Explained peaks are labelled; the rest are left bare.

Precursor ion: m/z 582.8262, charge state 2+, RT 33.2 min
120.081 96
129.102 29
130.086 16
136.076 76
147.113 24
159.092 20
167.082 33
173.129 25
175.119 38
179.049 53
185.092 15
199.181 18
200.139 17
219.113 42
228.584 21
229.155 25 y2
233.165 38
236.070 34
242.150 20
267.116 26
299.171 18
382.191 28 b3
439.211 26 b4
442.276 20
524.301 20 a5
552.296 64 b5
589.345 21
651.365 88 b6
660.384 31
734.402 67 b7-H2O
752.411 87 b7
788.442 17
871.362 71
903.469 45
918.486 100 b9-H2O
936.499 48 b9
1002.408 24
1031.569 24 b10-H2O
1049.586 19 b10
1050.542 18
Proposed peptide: MLHGLVTPSLP
Reliability: high, 99%
Modifications: none | Molecular formula: C53H89N13O14S | Calculated monoisotopic mass: 1163.6373 Da | Precursor mass error: +0.5 ppm | Intensity explained: 40% | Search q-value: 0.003 | Protein: Enhancer of mRNA-decapping protein 4 (EDC4, Q6P2E9) | Precursor neutral mass: 1163.638 Da | Specificity: one end was not made by the enzyme

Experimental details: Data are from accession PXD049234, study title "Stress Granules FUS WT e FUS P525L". Organism(s): Homo sapiens. Experimental condition: material: stress granule immunoprecipitate; genotype: FUS P525L; treatment: anti-GFP pull-down (GFP-G3BP1); stress: sodium arsenite 0.5 mM. Protein digestion was performed with trypsin. Fragmentation was carried out by HCD, with Orbitrap Exploris 480 as the instrument.